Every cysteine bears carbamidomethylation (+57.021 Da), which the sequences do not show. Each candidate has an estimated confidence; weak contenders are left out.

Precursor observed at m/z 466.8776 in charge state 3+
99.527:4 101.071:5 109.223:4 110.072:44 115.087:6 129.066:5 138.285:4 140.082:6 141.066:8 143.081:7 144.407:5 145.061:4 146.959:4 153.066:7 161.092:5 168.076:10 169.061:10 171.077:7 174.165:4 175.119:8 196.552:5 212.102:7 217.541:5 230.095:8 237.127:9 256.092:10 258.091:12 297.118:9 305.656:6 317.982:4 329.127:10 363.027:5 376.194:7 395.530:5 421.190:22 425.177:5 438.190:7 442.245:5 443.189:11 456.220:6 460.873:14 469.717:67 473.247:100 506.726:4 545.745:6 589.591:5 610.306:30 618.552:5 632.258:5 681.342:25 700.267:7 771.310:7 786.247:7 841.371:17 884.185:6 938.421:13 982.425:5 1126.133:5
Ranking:
* QGSSTPCAHPNSR (near certain)
Modified residues: only the fixed ones
Calculated mass: 1397.6106 Da
Precursor mass error: +0.3 ppm
Matched intensity: 73%
Bonds covered: 7 of 12
Neutral mass: 1397.611 Da
Residues whose order the peaks leave open: Q1-T5, N11-S12
Identified fragments:
101.071,a1
110.072,immonium H
145.061,internal GS
168.076,b2-H2O
169.061,b2-NH3
175.119,y1
212.102,internal PN
230.095,internal PC-CO
237.127,y4++
256.092,b3-NH3
258.091,internal PC
305.656,y5++
329.127,internal PCA
376.194,y3
421.190,y7++
443.189,b5-H2O
456.220,y4-NH3
460.873,p-H2O+++
469.717,y8++
473.247,y4
610.306,y5
681.342,y6
700.267,b7-H2O
771.310,b8-H2O
841.371,y7
938.421,y8

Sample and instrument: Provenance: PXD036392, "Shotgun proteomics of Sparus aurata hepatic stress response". The sample under study is from Sparus aurata. The sample: material: liver; trial: net handling; time: 45 days. Enzyme used for proteolysis: trypsin. Mass spectrometer used: Q Exactive.